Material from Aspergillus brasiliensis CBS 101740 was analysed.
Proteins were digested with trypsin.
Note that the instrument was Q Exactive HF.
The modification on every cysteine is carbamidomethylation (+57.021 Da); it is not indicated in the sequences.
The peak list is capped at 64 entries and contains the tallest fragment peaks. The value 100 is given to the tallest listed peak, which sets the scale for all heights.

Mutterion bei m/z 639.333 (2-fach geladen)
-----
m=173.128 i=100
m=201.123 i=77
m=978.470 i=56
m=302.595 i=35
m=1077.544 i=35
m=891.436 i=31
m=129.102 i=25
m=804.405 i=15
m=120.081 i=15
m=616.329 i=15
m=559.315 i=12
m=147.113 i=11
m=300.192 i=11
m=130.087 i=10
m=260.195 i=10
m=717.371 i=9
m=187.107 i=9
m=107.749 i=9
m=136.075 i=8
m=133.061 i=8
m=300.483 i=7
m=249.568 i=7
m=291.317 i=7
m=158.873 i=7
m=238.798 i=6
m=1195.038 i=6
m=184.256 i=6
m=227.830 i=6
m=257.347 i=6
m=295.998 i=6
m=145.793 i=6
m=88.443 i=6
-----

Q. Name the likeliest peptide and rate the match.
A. {"SIVSSSTGPSDLK": "99%"}

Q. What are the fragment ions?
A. y(1)-H2O (129.102); y(1)-NH3 (130.087); y(1) (147.113); a(2) (173.128); internal-VS (187.107); b(2) (201.123); y(2) (260.195); b(3) (300.192); y(5) (559.315); y(6) (616.329); y(7) (717.371); y(8) (804.405); y(9) (891.436); y(10) (978.470); y(11) (1077.544)

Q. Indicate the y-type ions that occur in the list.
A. y1, y2, y5, y6, y7, y8, y9, y10 and y11.

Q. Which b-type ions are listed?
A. b2 and b3.

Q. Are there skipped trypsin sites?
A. No.

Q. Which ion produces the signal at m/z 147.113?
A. m/z 147.113 is assigned as y(1), that is, the last residue (K), charge 1+.